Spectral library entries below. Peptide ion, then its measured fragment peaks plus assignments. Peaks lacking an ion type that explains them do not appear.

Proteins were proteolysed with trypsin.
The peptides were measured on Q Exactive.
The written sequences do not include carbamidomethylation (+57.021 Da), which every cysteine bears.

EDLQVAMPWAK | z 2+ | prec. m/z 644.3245
101.071: 306 = imm. Q
102.055: 80 = a1
104.053: 61 = imm. M
129.102: 119 = y1-18
130.086: 96 = y1-17
147.113: 170 = y1
159.092: 56 = imm. W
200.139: 96 = y2-18
201.123: 128 = y2-17
217.082: 79 = a2
218.150: 183 = y2
227.066: 220 = b2-18
229.118: 59 = internal DL
242.150: 309 = internal LQ
245.077: 506 = b2
256.144: 126 = internal PW-28
284.139: 261 = internal PW
340.150: 230 = b3-18
355.176: 231 = internal PWA
357.177: 120 = internal DLQ
358.161: 80 = b3
404.229: 82 = y3
468.209: 124 = b4-18
483.272: 62 = y4-18
486.218: 86 = b4
501.282: 999 = y4
567.279: 71 = b5-18
632.322: 176 = y5
703.360: 431 = y6
802.428: 337 = y7
913.459: 115 = y8-17
930.488: 87 = y8
Certainty: 0.99

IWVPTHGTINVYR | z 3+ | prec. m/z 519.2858
110.072: 783 = imm. H
136.076: 195 = imm. Y
159.092: 335 = imm. W
175.119: 202 = y1
272.176: 469 = a2
300.170: 609 = b2
765.425: 162 = y6
822.447: 999 = y7
959.506: 253 = y8
1060.553: 238 = y9
1157.607: 257 = y10
Certainty: 0.99

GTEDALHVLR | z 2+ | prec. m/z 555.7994
84.045: 48 = imm. E-18
86.097: 999 = imm. L/I
88.040: 55 = imm. D
102.056: 156 = imm. E
110.072: 231 = imm. H
131.082: 165 = a2
141.066: 118 = b2-18
158.092: 40 = y1-17
159.077: 67 = b2
175.119: 186 = y1
387.271: 53 = y3
524.332: 230 = y4
637.415: 54 = y5
708.452: 57 = y6
823.479: 120 = y7
Certainty: 0.99